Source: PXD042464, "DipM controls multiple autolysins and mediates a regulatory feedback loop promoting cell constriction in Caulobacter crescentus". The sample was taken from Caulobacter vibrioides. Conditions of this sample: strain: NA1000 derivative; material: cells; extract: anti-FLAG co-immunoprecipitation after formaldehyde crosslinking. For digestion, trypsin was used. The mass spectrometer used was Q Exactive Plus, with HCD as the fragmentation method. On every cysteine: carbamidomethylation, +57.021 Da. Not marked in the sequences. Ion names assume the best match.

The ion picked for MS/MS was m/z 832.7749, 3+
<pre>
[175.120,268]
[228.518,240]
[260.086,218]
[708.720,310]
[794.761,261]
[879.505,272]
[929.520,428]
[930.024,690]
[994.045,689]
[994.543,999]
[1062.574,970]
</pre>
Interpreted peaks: y1 175.120, b3 260.086, y17(2+) 929.520, y17(2+) M+1 930.024, y18(2+) 994.045, y18(2+) M+1 994.543, y19(2+) 1062.574
Best hit: DGSLHETTALSLATQVLEALRDR - 0.60